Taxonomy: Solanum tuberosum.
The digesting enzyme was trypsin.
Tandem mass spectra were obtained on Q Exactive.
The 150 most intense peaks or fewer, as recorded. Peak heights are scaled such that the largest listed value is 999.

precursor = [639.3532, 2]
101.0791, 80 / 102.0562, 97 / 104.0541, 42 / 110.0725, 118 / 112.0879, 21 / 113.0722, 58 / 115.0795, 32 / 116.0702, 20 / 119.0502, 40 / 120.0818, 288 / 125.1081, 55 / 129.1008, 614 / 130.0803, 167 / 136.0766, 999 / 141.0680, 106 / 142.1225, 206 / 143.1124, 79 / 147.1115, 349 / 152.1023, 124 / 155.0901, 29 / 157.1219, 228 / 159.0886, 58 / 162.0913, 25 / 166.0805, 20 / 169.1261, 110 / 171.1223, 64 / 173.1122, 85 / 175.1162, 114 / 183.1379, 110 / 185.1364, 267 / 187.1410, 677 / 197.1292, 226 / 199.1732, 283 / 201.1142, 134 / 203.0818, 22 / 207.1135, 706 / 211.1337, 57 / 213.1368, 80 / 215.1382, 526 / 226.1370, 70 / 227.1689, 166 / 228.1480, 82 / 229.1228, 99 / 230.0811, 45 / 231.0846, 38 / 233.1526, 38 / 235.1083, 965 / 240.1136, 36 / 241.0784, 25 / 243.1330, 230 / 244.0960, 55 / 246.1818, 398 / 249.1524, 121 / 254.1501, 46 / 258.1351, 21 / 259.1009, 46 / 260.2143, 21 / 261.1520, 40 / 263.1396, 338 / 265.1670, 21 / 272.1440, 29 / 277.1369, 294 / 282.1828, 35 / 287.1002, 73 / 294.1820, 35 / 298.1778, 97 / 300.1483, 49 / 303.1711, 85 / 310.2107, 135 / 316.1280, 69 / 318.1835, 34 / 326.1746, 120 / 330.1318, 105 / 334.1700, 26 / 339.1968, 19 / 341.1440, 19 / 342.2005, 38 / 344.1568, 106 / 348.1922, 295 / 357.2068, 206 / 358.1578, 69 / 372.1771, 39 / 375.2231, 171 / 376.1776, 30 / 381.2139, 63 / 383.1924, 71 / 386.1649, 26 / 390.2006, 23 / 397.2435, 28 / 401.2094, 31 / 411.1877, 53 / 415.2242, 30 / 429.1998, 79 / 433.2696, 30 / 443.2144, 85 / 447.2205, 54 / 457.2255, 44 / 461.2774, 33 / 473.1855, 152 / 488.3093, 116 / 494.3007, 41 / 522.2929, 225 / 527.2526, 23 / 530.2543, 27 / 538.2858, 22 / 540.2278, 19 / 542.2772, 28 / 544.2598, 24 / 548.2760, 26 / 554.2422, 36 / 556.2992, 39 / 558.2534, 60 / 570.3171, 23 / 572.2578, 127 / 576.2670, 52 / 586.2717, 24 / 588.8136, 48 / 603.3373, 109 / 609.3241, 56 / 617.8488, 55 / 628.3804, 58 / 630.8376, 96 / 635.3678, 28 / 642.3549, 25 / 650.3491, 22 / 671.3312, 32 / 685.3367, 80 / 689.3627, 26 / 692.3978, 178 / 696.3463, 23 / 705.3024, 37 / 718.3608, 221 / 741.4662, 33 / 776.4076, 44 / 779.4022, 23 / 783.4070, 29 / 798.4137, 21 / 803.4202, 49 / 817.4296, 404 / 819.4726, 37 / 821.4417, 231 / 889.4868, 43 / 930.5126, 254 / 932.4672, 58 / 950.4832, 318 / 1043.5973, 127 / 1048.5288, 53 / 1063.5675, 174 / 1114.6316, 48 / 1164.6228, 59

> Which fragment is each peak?
* 147.11 = y1
* 246.18 = y2
* 375.22 = y3
* 488.31 = y4
* 603.34 = y5
* 718.36 = y6
* 817.43 = y7
* 930.51 = y8
* 1043.60 = y9
* 1114.63 = y10
* 235.11 = b2
* 348.19 = b3
* 461.28 = b4
* 129.10 = y1-18
* 357.21 = y3-18
* 207.11 = a2
* 630.84 = prec-17(2+)
* 330.13 = int. VDD
* 342.20 = int. LEV
* 358.16 = int. DLE
* 443.21 = int. LVDD
* 457.23 = int. DLEV
* 473.19 = int. DDLE
* 102.06 = E immonium
* 136.08 = Y immonium

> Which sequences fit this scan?
#1 YALLVDDLEVK (99%)